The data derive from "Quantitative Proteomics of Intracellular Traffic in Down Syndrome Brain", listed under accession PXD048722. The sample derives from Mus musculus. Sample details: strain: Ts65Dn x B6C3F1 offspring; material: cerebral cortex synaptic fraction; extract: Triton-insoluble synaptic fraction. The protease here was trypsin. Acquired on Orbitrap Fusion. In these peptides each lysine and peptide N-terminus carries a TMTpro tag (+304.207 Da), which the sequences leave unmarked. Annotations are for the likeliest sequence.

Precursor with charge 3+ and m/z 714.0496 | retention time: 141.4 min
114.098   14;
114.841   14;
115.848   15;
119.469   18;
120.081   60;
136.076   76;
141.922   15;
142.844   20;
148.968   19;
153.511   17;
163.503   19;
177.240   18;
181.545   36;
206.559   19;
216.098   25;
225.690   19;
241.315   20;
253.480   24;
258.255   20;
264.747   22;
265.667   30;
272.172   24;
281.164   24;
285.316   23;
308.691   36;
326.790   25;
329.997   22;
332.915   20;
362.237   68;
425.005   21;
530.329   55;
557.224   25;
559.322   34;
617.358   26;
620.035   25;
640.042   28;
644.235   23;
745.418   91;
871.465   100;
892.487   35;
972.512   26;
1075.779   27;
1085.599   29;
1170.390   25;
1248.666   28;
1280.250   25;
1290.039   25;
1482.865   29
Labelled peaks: 120.081 (imm. F); 136.076 (imm. Y); 216.098 (internal-SQ); 272.172 (y_2); 362.237 (b_1); 530.329 (b_3); 559.322 (y_5); 617.358 (b_4); 745.418 (b_5); 871.465 (y_8); 892.487 (b_6); 972.512 (y_9); 1085.599 (y_10); 1248.666 (y_11)
Candidate: GPASQFYITPNTSLSPR (prob. 0.99)
Modifications: only the fixed ones
Error: -0.7 ppm
Share of listed intensity explained: 47%
Backbone bonds with an ion: 10 of 16
Protein match: YLP motif-containing protein 1 (Ylpm1, D3YWX2)
Protein positions: 810-826
Protein's organism: Mus musculus
Stretches of unproven order: P2-A3, P10-T12, S13-S15, P16-R17